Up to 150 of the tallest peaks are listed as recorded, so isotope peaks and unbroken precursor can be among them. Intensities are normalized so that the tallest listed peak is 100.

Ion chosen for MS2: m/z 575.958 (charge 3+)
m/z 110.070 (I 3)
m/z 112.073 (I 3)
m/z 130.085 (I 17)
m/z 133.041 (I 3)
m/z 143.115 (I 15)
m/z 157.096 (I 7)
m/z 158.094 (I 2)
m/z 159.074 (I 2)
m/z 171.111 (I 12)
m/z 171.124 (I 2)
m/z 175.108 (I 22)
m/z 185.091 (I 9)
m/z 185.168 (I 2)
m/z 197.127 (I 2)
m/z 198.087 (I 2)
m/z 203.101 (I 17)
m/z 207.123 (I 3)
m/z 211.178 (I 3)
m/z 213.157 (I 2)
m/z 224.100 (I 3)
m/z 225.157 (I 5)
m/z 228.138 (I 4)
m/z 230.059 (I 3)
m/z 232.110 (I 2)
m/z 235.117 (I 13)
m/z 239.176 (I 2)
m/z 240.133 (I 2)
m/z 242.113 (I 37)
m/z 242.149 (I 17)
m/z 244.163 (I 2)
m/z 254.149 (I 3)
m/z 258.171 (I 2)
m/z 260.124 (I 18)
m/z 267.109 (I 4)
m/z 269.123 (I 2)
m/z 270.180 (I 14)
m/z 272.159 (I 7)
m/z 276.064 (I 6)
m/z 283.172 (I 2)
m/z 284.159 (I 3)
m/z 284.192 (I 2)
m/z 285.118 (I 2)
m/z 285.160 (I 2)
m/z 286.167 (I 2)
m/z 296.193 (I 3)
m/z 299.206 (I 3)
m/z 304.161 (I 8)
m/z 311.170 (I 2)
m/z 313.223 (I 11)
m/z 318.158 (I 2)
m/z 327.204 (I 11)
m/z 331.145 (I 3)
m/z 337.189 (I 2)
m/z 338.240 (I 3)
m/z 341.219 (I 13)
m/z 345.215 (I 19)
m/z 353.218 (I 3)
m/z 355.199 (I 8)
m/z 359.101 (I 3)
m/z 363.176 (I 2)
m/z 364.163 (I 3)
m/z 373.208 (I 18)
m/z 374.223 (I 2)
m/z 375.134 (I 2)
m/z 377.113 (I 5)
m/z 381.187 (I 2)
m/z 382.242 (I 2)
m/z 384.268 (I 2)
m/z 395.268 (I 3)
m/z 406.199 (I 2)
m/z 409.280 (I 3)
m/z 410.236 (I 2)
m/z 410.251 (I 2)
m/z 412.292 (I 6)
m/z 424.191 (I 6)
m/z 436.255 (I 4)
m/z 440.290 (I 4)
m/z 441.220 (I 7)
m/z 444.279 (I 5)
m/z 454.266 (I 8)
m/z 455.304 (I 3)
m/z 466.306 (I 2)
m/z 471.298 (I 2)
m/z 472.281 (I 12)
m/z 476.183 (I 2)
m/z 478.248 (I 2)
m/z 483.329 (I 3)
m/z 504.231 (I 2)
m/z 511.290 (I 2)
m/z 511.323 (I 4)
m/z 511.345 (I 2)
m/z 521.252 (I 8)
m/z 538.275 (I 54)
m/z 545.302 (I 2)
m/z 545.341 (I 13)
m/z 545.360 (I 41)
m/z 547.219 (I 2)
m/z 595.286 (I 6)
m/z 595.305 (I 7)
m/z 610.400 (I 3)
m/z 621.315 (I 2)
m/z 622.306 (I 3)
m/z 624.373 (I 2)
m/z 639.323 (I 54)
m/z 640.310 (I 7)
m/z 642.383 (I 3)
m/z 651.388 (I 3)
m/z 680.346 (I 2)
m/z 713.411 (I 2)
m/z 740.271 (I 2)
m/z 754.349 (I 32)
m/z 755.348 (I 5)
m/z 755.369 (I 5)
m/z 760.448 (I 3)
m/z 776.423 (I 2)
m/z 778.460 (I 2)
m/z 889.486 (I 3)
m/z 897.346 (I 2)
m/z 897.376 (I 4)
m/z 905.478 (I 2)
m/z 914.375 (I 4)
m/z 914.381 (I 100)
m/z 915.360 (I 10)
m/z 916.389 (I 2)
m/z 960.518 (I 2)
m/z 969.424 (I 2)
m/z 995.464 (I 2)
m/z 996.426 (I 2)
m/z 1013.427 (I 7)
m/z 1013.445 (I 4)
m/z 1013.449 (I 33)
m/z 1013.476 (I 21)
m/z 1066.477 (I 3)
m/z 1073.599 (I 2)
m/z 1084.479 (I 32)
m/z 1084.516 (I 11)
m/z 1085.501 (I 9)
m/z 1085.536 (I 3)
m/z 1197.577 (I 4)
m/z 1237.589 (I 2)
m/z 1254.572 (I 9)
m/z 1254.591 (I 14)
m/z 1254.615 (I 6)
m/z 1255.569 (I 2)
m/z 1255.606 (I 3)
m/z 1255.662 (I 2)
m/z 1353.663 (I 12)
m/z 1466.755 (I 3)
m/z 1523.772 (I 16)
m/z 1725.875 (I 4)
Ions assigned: 110.070 imm. H | 157.096 VG internal | 158.094 y(1)-NH3 | 175.108 a(2) | 185.091 b(2)-H2O | 203.101 b(2) | 242.113 b(3)-H2O | 242.149 GLA internal | 254.149 TGL-H2O internal | 260.124 b(3) | 267.109 HE internal | 270.180 GLV internal | 272.159 TGL internal | 276.064 C[+57.0215]D internal | 304.161 y(2) | 327.204 GLVG internal | 331.145 AVC[+57.0215] internal | 341.219 VGLA internal | 345.215 a(4) | 355.199 b(4)-H2O | 359.101 C[+57.0215]DT-H2O internal | 364.163 PHE internal | 373.208 b(4) | 375.134 VC[+57.0215]D internal | 377.113 C[+57.0215]DT internal | 424.191 y(3)-NH3 | 441.220 y(3) | 444.279 a(5) | 454.266 b(5)-H2O | 472.281 b(5) | 476.183 VC[+57.0215]DT internal | 511.290 b(6)-H2O | 521.252 y(4)-NH3 | 538.275 y(4) | 621.315 y(5)-H2O | 624.373 b(7)-H2O | 639.323 y(5) | 642.383 b(7) | 713.411 b(8) | 754.349 y(6) | 755.348 y(6) isotope | 897.346 y(7)-NH3 | 914.381 y(7) | 996.426 y(8)-NH3 | 1013.449 y(8) | 1066.477 y(9)-H2O | 1084.479 y(9) | 1197.577 y(10) | 1254.591 y(11) | 1353.663 y(12) | 1466.755 y(13) | 1523.772 y(14)
Candidate peptides:
* TTGLVGLAVC[+57.0215]DTPHER	99%
Chemical formula: C72H120N22O25S | Intensity explained: 62% | Protein match: NADH dehydrogenase [ubiquinone] 1 alpha subcomplex subunit 5 (Ndufa5, Q9CPP6) | Species: Mus musculus | Neutral mass: 1724.852 Da | Order not shown by the fragments: E15-R16

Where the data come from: Sampled organism(s): Mus musculus. Recorded for this sample: run type: fraction series; material: cardiac mitochondria; extract: SDS-PAGE in-gel tryptic digest. Protein digestion was performed with trypsin. Spectra were acquired on TripleTOF 5600.